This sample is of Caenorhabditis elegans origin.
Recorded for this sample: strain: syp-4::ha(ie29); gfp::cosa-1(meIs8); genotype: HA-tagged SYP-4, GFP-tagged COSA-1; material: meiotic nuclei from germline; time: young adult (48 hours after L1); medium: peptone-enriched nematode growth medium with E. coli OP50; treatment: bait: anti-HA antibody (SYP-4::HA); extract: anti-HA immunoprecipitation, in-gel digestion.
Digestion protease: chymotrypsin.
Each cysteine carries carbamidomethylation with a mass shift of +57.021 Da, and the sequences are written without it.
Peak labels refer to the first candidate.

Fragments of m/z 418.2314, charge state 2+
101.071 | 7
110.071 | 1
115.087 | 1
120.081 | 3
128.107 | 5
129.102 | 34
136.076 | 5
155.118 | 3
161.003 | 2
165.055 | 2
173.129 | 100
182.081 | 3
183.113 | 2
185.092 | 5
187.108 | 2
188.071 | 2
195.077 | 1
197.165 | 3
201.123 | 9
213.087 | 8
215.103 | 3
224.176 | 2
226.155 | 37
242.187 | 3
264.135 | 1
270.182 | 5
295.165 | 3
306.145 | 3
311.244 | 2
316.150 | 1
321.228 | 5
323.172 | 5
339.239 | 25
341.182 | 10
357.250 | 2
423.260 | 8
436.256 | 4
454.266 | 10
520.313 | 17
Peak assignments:
y1 +Y	182.081
y2 +L	295.165
y3 +K	423.260
y4 +P	520.313
b2 +TV	201.123
b3 +D	316.150
b2-H2O	183.113
a2	173.129
internal-DP-CO	185.092
internal-VD-CO	187.108
internal-DP	213.087
internal-VD	215.103
internal-PK	226.155
internal-KL	242.187
internal-PKL	339.239
internal-DPK	341.182
internal-DPKL	454.266
Imm-Y	136.076
Suggested sequence: TVDPKLY
Estimated probability: 99%
PTMs: none
Chemical formula: C39H62N8O12
Calculated monoisotopic mass: 834.4487 Da
Precursor error: -0.6 ppm
Explained intensity: 73%
Bonds covered: 5 of 6
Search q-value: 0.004
From protein: ATP-dependent RNA helicase cgh-1 (cgh-1, Q95YF3)
Location: 409-415
Neutral mass: 834.448 Da
Cleavage: one end was not made by the enzyme
Residues the ladder does not order: T1-V2